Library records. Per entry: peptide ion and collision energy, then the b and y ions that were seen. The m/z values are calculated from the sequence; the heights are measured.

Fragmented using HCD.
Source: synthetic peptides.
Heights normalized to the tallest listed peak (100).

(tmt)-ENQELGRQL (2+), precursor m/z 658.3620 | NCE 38
(132.102,4) = y1|(260.160,13) = y2|(359.213,49) = b1|
(416.262,7) = y3|(473.256,29) = b2|(528.785,71) = b7++|
(586.367,49) = y5|(592.815,20) = b8++|(601.314,42) = b3|
(715.410,11) = y6|(730.357,100) = b4|(843.441,40) = b5|
(900.462,22) = b6|(957.511,29) = y8

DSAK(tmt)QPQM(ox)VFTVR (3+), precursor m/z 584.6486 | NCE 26
(175.119,13) = y1|(203.066,14) = b2|(274.103,4) = b3|
(316.184,29) = b4++|(375.235,8) = y3|(380.214,22) = b5++|
(428.740,5) = b6++|(448.737,4) = y7++|(492.769,12) = b7++|
(497.263,100) = y8++|(522.303,28) = y4|(566.287,25) = b8++|
(615.821,5) = b9++|(621.372,20) = y5|(631.361,41) = b4|
(739.921,10) = y10++|(759.420,72) = b5|(768.407,32) = y6|
(896.466,9) = y7|(993.519,85) = y8|(1121.577,4) = y9

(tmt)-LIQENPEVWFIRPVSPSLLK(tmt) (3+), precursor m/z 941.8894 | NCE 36
(343.254,100) = b1|(376.276,80) = y1|(393.768,2) = y5++|
(456.338,55) = b2|(489.360,25) = y2|(535.345,5) = y8++|
(584.397,35) = b3|(602.444,8) = y3|(613.395,8) = y9++|
(689.476,5) = y4|(713.440,45) = b4|(743.471,8) = y11++|
(786.529,32) = y5|(827.482,70) = b5|(836.511,18) = y12++|
(873.561,22) = y6|(877.993,35) = b12++|(886.045,45) = y13++|
(924.535,8) = b6|(926.520,8) = b13++|(950.567,5) = y14++|
(972.629,5) = y7|(976.054,2) = b14++|(999.093,62) = y15++|
(1019.570,5) = b15++|(1053.578,40) = b7|(1056.114,40) = y16++|
(1069.682,70) = y8|(1111.612,15) = b17++|(1120.636,32) = y17++|
(1152.646,45) = b8|(1168.154,15) = b18++|(1184.665,65) = y18++|
(1224.696,20) = b19++|(1241.207,62) = y19++|(1338.725,12) = b9|
(1672.015,8) = y12|(1997.179,5) = y15

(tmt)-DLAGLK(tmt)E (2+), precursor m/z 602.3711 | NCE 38
(345.197,100) = b1|(458.281,49) = b2|(505.318,35) = y2|
(528.845,37) = b6++|(529.318,53) = b3|(586.340,33) = b4|
(618.402,13) = y3|(675.424,46) = y4|(699.424,32) = b5|
(746.461,40) = y5|(859.545,35) = y6

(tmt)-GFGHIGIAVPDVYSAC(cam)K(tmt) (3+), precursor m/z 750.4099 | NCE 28
(314.674,8) = b4++|(371.216,7) = b5++|(376.276,5) = y1|
(399.727,35) = b6++|(456.269,29) = b7++|(491.282,4) = b3|
(491.787,100) = b8++|(536.306,15) = y2|(541.321,43) = b9++|
(584.797,14) = y8++|(607.344,12) = y3|(628.340,9) = b4|
(647.361,6) = b11++|(694.376,18) = y4|(696.896,5) = b12++|
(857.439,17) = y5|(911.530,4) = b7|(956.507,4) = y6|
(982.567,9) = b8|(1071.534,3) = y7|(1081.636,17) = b9|
(1168.587,53) = y8|(1267.655,4) = y9|(1338.693,4) = y10

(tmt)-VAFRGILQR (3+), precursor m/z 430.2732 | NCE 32
(175.119,63) = y1|(208.634,2) = y3++|(303.178,16) = y2|
(329.239,21) = b1|(352.226,25) = b4++|(380.737,12) = b5++|
(400.276,66) = b2|(416.262,63) = y3|(437.279,51) = b6++|
(445.272,5) = y7++|(480.791,23) = y8++|(493.821,66) = b7++|
(529.346,18) = y4|(547.344,32) = b3|(557.850,67) = b8++|
(586.367,100) = y5|(960.574,4) = y8|(986.635,5) = b7

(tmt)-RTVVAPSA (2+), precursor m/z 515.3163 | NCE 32
(177.087,8) = y2|(274.140,100) = y3|(343.232,12) = b4++|
(345.177,6) = y4|(378.750,41) = b5++|(386.271,6) = b1|
(427.276,59) = b6++|(470.793,69) = b7++|(685.456,10) = b4|
(756.493,58) = b5|(940.578,2) = b7

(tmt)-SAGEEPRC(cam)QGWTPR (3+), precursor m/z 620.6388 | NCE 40
(175.119,67) = y1|(272.172,26) = y2|(317.202,12) = b1|
(373.219,10) = y3|(388.239,11) = b2|(445.261,18) = b3|
(478.754,6) = b7++|(559.299,7) = y4|(574.303,64) = b4|
(579.285,100) = y9++|(616.320,19) = y5|(622.798,4) = b9++|
(643.807,5) = y10++|(651.309,19) = b10++|(703.346,64) = b5|
(736.839,2) = y12++|(744.379,18) = y6|(772.357,7) = y13++|
(794.872,5) = b12++|(843.399,9) = b13++|(904.409,27) = y7

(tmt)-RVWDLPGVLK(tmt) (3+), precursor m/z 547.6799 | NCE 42
(193.639,6) = b1++|(243.174,2) = b2++|(336.213,4) = b3++|
(371.755,3) = y5++|(376.276,28) = y1|(386.271,4) = b1|
(393.727,100) = b4++|(450.269,4) = b5++|(489.360,21) = y2|
(498.795,3) = b6++|(527.306,6) = b7++|(576.840,1) = b8++|
(588.428,4) = y3|(645.450,12) = y4|(671.419,1) = b3|
(742.502,9) = y5|(786.446,13) = b4|(855.586,2) = y6|
(899.530,2) = b5|(1053.604,2) = b7

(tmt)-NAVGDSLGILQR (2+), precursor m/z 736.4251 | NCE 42
(175.119,94) = y1|(303.178,18) = y2|(344.213,100) = b1|
(415.250,80) = b2|(416.262,22) = y3|(514.319,33) = b3|
(529.346,4) = y4|(571.340,11) = b4|(586.367,9) = y5|
(686.367,58) = b5|(699.451,7) = y6|(773.399,37) = b6|
(786.483,86) = y7|(886.483,11) = b7|(901.510,3) = y8|
(943.505,59) = b8|(958.532,17) = y9|(1056.589,8) = b9|
(1057.600,11) = y10|(1128.637,9) = y11|(1169.673,1) = b10